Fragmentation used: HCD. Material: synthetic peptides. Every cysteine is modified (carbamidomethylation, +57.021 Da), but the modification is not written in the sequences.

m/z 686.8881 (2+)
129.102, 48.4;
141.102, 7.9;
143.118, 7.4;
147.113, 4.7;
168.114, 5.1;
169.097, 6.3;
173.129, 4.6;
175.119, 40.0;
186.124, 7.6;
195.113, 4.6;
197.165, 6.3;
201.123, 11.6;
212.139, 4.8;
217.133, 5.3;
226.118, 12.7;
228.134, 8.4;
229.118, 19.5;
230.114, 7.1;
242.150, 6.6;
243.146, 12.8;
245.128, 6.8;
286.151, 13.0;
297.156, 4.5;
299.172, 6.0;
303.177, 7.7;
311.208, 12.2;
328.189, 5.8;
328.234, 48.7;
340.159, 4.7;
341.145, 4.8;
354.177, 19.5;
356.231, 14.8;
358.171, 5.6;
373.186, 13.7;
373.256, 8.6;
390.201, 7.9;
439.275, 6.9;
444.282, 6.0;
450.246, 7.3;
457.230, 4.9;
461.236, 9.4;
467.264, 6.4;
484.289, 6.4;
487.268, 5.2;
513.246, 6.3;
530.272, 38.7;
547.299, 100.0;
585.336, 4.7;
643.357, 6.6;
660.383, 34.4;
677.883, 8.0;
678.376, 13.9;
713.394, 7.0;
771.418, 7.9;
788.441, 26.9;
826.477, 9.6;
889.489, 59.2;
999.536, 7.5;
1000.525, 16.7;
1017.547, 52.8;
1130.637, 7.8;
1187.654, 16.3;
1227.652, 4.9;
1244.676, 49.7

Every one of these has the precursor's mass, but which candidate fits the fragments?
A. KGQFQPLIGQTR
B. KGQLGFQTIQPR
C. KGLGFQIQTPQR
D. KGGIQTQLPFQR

Pick D, KGGIQTQLPFQR. Totals of matched b and y ions: 4 for A, 7 for B, 8 for C and 18 for D.

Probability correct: 99%
Identified fragments:
168.114,b2-H2O
169.097,b2-NH3
175.119,y1
186.124,b2
217.133,internal-PF-CO
226.118,b3-NH3
228.134,internal-GGI
230.114,internal-QT
242.150,internal-IQ
243.146,b3
245.128,internal-PF
286.151,y2-NH3
299.172,internal-GIQ
303.177,y2
328.234,a4
340.159,internal-QTQ-H2O
356.231,b4
358.171,internal-QTQ
373.186,internal-PFQ
450.246,y3
467.264,b5-NH3
484.289,b5
530.272,y4-NH3
547.299,y4
585.336,b6
643.357,y5-NH3
660.383,y5
677.883,p-H2O++
678.376,p-NH3++
713.394,b7
771.418,y6-NH3
788.441,y6
826.477,b8
889.489,y7
999.536,y8-H2O
1000.525,y8-NH3
1017.547,y8
1130.637,y9
1187.654,y10
1227.652,y11-NH3
1244.676,y11